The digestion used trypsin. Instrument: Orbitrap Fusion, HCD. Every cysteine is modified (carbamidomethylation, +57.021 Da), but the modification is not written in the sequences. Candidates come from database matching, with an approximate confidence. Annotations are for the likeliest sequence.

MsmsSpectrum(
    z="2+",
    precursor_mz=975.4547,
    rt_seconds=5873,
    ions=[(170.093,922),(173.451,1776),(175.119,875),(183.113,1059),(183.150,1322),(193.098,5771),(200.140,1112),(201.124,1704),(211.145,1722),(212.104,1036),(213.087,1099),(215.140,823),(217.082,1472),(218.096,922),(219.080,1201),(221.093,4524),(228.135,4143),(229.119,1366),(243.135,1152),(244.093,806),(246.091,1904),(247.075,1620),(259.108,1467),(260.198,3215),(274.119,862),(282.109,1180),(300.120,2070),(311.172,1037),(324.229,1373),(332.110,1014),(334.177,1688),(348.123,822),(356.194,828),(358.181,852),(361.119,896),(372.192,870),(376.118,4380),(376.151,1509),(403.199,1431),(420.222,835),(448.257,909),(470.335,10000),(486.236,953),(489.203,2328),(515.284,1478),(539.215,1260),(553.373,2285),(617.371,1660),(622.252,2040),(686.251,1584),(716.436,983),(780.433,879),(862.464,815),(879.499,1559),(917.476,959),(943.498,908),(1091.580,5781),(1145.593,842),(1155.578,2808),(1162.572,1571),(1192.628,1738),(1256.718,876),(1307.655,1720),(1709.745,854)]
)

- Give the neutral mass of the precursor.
  1948.895 Da = 2 × (m/z − 1.00728).

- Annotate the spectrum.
  260.198	y2
470.335	y4
617.371	y5
780.433	y6
943.498	y7
1155.578	y9
221.093	b2
334.177	b3
553.373	y5-CH4SO
716.436	y6-CH4SO
879.499	y7-CH4SO
1091.580	y9-CH4SO
1192.628	y10-CH4SO
1307.655	y11-CH4SO
193.098	a2
324.229	internal PIL
348.123	internal MDT
358.181	internal M(ox)PI
361.119	internal NMD
376.151	internal PDY
539.215	internal PDYY
686.251	internal PDYYM(ox)

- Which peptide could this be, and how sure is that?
  1. GYLNMDTPDYYM(ox)PILK (confidence 99%)